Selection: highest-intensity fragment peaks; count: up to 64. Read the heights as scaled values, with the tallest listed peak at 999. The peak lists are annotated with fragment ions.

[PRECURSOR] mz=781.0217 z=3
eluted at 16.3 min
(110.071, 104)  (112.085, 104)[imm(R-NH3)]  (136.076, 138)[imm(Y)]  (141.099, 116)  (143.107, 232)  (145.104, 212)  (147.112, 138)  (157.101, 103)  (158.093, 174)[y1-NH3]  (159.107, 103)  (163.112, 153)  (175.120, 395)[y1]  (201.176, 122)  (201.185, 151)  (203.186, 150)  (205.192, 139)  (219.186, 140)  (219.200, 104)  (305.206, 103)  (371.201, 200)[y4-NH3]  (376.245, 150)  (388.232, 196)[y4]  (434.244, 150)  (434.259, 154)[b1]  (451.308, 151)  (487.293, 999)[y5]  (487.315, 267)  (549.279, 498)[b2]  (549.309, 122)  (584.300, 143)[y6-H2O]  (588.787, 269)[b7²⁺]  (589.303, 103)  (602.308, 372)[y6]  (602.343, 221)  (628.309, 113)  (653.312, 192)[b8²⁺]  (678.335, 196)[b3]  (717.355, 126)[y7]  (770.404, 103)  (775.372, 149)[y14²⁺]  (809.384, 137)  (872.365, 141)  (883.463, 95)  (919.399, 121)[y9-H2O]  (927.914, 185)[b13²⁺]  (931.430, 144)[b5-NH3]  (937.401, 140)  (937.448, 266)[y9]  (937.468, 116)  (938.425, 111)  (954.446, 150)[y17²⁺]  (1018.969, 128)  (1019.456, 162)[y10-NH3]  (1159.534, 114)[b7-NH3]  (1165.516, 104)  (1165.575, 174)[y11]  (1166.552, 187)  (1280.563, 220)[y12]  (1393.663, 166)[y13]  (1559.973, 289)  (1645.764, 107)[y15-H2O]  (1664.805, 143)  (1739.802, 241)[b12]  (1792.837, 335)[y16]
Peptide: (+304.21)-EDENRLDEVGYDDVGGVR [99%]
PTMs: an iTRAQ 8-plex tag on the N-terminus; Error: -30.0 ppm; Intensity explained: 57%; Cleavages seen: 14 of 17; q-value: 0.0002; Measured neutral mass: 2340.043 Da; Residues the ladder does not order: G10-Y11, G15-V17

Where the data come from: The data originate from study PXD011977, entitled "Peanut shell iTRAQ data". The sample was prepared from Arachis hypogaea. Experimental condition: run type: fraction series; material: shell; extract: high-pH reversed-phase peptide fraction; itraq channels: mixed treatment conditions. Digest: trypsin. The instrument was TripleTOF 5600.